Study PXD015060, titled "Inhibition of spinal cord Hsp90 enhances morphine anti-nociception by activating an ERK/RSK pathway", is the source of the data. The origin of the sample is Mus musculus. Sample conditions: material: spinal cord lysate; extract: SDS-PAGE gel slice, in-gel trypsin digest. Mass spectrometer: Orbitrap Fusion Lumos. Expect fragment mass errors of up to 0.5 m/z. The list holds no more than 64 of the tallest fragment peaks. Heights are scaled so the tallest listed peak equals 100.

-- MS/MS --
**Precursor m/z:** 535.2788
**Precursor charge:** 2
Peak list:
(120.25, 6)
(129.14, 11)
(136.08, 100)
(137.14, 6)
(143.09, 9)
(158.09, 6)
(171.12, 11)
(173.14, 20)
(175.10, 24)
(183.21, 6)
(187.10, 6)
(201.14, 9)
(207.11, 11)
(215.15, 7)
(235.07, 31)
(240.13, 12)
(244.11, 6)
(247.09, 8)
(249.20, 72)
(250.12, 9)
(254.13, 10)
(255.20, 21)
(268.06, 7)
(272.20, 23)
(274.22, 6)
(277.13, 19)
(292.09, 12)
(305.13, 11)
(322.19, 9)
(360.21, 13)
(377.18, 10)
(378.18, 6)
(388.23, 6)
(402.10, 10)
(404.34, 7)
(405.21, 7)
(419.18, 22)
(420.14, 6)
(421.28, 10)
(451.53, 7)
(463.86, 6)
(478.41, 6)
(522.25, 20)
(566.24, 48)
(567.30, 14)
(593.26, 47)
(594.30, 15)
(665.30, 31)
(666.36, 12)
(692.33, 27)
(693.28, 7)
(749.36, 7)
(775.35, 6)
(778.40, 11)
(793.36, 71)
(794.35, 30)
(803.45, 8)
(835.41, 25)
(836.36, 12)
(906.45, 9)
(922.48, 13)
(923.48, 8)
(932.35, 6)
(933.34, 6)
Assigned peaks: y1 +R 175.10, y2 +P 272.20, y3 +F 419.18, y4 +F 566.24, y5 +V 665.30, y6 +L 778.40, y7 +G 835.41, y8 +S 922.48, b2 +M[+15.9949]S 235.07, b3 +G 292.09, b4 +L 405.21, y1-NH3 158.09, y2-H2O 254.13, y2-NH3 255.20, y3-NH3 402.10, a2 207.11, a4 377.18, y3 isotope 420.14, y4 isotope 567.30, y5 isotope 666.36, y7 isotope 836.36, y8 isotope 923.48
Top hit: M[+15.9949]SGLVFFPR, 99%
Mods: oxidation on M1
Calculated mass: 1068.5426 Da
Precursor mass error: +0.4 ppm
Share of listed intensity explained: 35%
Organism: Mus musculus
Precursor neutral mass: 1068.543 Da
Stretches of unproven order: none